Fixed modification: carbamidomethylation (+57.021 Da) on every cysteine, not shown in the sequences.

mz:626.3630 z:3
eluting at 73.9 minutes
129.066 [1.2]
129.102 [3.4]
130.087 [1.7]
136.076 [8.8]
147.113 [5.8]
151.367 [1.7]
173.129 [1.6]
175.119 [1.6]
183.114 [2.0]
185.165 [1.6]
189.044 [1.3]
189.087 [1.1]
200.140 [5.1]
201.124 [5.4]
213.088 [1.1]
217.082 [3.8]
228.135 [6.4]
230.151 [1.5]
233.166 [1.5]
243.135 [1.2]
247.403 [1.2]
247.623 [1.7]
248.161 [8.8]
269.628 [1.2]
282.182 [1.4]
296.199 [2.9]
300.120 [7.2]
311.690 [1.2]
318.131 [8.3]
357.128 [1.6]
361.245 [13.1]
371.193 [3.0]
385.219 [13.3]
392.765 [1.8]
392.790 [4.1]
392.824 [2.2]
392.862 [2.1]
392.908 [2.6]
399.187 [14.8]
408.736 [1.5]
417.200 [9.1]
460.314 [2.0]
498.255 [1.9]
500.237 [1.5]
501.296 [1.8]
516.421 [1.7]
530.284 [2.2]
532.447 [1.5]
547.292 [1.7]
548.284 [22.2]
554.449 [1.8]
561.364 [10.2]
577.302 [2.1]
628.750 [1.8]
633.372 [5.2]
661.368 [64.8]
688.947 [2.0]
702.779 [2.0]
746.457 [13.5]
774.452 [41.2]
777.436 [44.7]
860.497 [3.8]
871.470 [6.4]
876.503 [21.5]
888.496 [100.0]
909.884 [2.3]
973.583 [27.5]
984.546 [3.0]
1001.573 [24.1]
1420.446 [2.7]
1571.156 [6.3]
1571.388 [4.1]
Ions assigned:
147.11	y1
248.16	y2
361.25	y3
460.31	y4
561.36	y5
777.44	y7
876.50	y8
385.22	b3
548.28	b4
661.37	b5
774.45	b6
888.50	b7
1001.57	b8
501.30	b8^2+
129.10	y1-H2O
130.09	y1-NH3
230.15	y2-H2O
871.47	b7-NH3
984.55	b8-NH3
633.37	a5
746.46	a6
860.50	a7
973.58	a8
173.13	internal-TV-CO
183.11	internal-TV-H2O
189.09	internal-SE-CO
200.14	internal-LN-CO
201.12	internal-TV
217.08	internal-SE
228.14	internal-LN
300.12	internal-SET-H2O
318.13	internal-SET
417.20	internal-VSET
136.08	Imm-Y
Candidate peptides:
1. RIDYLLNLVSETVITK	99%
Molecular formula: C85H145N21O26
Cleavages seen: 12 of 15
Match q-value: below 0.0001
Neutral mass: 1876.067 Da
Order not shown by the fragments: R1-D3, S10-E11

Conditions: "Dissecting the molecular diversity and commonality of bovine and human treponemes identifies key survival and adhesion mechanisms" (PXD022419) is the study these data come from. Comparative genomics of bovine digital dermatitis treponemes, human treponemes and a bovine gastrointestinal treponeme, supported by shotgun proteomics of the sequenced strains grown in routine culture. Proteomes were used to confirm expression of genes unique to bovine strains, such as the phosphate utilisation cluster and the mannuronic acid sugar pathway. Experimental condition: organism: Treponema phagedenis; material: cell pellet. Enzyme used for proteolysis: trypsin. Acquired on Q Exactive.